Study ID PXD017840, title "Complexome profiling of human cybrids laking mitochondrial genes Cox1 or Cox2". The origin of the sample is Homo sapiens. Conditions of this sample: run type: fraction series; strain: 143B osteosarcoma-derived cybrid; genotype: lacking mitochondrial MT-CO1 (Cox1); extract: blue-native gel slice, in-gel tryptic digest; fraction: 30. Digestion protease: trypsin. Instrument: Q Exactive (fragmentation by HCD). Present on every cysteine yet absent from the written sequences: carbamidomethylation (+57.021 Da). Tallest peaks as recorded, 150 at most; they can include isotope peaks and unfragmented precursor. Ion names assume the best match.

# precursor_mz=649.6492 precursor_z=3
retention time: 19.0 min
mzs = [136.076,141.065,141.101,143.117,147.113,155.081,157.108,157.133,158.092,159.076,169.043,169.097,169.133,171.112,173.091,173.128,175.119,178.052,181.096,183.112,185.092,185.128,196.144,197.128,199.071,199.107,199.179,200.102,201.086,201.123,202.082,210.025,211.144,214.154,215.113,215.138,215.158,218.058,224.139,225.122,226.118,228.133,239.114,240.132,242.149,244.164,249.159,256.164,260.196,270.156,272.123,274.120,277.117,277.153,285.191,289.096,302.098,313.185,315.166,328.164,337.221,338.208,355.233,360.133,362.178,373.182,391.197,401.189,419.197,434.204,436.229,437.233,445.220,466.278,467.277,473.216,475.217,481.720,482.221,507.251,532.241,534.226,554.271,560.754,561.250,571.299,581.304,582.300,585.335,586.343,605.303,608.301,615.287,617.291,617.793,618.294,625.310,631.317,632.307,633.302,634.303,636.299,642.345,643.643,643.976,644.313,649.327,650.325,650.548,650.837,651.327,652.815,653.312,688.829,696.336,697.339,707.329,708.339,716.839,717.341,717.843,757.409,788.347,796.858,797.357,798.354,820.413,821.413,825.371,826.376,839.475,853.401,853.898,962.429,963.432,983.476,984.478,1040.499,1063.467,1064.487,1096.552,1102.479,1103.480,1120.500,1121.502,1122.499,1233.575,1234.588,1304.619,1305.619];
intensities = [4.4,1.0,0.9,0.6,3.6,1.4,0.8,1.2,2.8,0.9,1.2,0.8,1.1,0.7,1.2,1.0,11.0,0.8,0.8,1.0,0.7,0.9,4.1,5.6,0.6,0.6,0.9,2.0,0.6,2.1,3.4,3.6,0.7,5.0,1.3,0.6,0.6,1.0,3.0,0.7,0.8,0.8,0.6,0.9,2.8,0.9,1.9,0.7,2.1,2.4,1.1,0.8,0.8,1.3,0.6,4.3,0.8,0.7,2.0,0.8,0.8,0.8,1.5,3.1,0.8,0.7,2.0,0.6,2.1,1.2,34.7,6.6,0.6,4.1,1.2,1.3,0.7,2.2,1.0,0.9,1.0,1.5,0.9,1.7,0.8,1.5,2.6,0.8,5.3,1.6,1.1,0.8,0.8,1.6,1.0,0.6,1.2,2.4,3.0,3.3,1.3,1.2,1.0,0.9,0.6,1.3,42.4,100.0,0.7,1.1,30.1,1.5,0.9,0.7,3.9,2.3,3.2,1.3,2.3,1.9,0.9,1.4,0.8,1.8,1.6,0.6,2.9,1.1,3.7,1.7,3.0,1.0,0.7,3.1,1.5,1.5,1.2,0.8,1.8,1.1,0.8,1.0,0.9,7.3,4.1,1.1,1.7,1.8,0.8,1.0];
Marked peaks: 175.119 -> y1+ | 466.278 -> y3+ | 581.304 -> y4+ | 696.336 -> y5+ | 825.371 -> y6+ | 962.429 -> y7+ | 481.720 -> y7++ | 1063.467 -> y8+ | 532.241 -> y8++ | 1120.500 -> y9+ | 560.754 -> y9++ | 1233.575 -> y10+ | 617.291 -> y10++ | 1304.619 -> y11+ | 652.815 -> y11++ | 716.839 -> y13++ | 796.858 -> y14++ | 853.401 -> y15++ | 242.149 -> b2+ | 355.233 -> b3+ | 157.108 -> y1-H2O+ | 158.092 -> y1-NH3+ | 1102.479 -> y9-H2O+ | 788.347 -> y14-NH3++ | 224.139 -> b2-H2O+ | 225.122 -> b2-NH3+ | 337.221 -> b3-H2O+ | 338.208 -> b3-NH3+ | 554.271 -> b5-H2O+ | 625.310 -> b6-H2O+ | 1234.588 -> b12-NH3+ | 214.154 -> a2+ | 643.643 -> precursor-H2O+++ | 200.102 -> internal GAA | 256.164 -> internal AAI | 289.096 -> internal CGA | 313.185 -> internal GAAI | 360.133 -> internal CGAA | 136.076 -> immonium Y | 215.158 -> a2+ iso1 | 467.277 -> y3+ iso1 | 482.221 -> y7++ iso1 | 617.793 -> y10++ iso1 | 618.294 -> y10++ iso2 | 643.976 -> precursor-H2O+++ iso1 | 644.313 -> precursor-H2O+++ iso2 | 653.312 -> y11++ iso1 | 697.339 -> y5+ iso1 | 717.341 -> y13++ iso1 | 717.843 -> y13++ iso2 | 797.357 -> y14++ iso1 | 826.376 -> y6+ iso1 | 853.898 -> y15++ iso1 | 963.432 -> y7+ iso1 | 1103.480 -> y9-H2O+ iso1 | 1121.502 -> y9+ iso1 | 1122.499 -> y9+ iso2 | 1305.619 -> y11+ iso1
Match: QLLCGAAIGTHEDDKYR (prob. 99%)
Chemical formula: C82H131N25O28S
Share of listed intensity explained: 26%
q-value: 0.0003
Species: Homo sapiens
Order taken from the database: Q1-L2, G5-A6, K15-Y16